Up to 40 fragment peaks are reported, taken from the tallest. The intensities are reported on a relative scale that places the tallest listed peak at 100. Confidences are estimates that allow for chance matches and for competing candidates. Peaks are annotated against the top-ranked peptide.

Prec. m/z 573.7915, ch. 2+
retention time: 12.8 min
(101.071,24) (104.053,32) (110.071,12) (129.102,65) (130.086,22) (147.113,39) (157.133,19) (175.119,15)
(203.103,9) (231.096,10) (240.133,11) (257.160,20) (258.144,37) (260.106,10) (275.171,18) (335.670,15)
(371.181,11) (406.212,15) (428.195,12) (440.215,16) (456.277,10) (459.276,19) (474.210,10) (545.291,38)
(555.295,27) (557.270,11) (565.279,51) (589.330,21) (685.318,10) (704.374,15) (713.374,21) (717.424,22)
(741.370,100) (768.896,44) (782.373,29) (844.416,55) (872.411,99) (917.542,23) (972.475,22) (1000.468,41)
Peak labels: 101.071 Imm-Q; 104.053 Imm-M; 129.102 y1-H2O; 130.086 y1-NH3; 147.113 y1; 257.160 y2-H2O; 258.144 y2-NH3; 260.106 internal MQ; 275.171 y2; 335.670 b6^2; 406.212 y3; 428.195 b8-NH3^2; 474.210 b4; 557.270 y5-NH3; 565.279 parent-NH3^2; 713.374 a7; 741.370 b7; 844.416 a8; 872.411 b8; 972.475 a9; 1000.468 b9
Best match: RGEMVPAMQK
Match probability: 0.99
Elemental formula: C47H83N15O14S2
Error: -0.1 ppm
Bond coverage: 5 of 9
Source protein: Peptidase M16 domain protein (Amuc_0576, B2UPD6)
Residues: 74-83
Organism: Akkermansia muciniphila
Precursor neutral mass: 1145.568 Da

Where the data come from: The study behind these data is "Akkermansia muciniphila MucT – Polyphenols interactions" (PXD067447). The biological material was derived from Akkermansia muciniphila ATCC BAA-835. Sample conditions: strain: MucT (ATCC BAA-835); material: cells; medium: basal medium; treatment: vehicle control; time: 21 h. Digestion was done with trypsin. Mass spectrometer: Orbitrap Exploris 480. Fragmentation method: HCD.